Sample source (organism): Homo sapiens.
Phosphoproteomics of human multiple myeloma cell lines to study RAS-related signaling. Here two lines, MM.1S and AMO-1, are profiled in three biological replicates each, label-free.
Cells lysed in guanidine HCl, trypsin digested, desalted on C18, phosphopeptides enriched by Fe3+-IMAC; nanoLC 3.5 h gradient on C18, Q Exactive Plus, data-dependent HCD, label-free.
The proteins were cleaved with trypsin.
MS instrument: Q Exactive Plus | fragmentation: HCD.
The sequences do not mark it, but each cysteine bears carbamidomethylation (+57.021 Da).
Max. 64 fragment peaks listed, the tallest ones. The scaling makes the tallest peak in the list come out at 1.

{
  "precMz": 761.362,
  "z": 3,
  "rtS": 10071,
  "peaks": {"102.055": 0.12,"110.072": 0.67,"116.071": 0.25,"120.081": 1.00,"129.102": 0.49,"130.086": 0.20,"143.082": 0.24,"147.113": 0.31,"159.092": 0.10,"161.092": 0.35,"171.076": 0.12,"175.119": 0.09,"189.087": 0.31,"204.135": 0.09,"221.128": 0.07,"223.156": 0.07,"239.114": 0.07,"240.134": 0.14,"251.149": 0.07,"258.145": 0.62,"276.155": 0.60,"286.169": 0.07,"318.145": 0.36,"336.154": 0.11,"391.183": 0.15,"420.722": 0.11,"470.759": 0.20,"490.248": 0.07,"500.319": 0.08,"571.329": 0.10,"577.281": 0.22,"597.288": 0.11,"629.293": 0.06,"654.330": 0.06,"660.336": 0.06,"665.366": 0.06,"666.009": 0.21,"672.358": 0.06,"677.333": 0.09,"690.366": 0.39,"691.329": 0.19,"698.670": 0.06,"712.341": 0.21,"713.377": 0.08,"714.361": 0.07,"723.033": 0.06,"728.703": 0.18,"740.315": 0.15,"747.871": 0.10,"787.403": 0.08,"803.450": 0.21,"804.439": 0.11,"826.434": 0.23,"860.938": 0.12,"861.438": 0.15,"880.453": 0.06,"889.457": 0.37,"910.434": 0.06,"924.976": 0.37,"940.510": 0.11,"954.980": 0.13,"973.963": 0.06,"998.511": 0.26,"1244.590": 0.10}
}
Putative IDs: {"STFAGS[+79.9663]PERESIHILSVDEK": "98%"}
PTMs: phosphorylation on S6 | Calculated mass: 2281.0628 Da | Explained intensity: 77% | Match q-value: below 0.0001 | Protein match: CWF19-like protein 2 (CWF19L2, Q2TBE0) | Residues the ladder does not order: S1-T2, A4-S6, P7-I12
Marked peaks: 147.113 y1 +K | 276.155 y2 +E | 391.183 y3 +D | 490.248 y4 +V | 577.281 y5 +S | 690.366 y6 +L | 803.450 y7 +I | 940.510 y8 +H | 470.759 y8++ | 826.434 y14++ | 973.963 y17++ +AGS[+79.9663] | 698.670 y18+++ +F | 189.087 b2 +ST | 336.154 b3 +F | 740.315 b13++ | 129.102 y1-H2O | 130.086 y1-NH3 | 258.145 y2-H2O | 672.358 y6-H2O | 860.938 y15-H3PO4++ | 889.457 y16-H3PO4++ | 924.976 y17-H3PO4++ | 998.511 y18-H3PO4++ | 171.076 b2-H2O | 318.145 b3-H2O | 1244.590 b12-H3PO4 | 691.329 b13-H3PO4++ | 747.871 b14-H3PO4++ | 954.980 b18-H3PO4++ | 161.092 a2 | 728.703 p-H3PO4+++ | 223.156 internal IH-CO | 251.149 internal IH | 102.055 immonium E | 110.072 immonium H | 120.081 immonium F | 861.438 y15-H3PO4++ iso1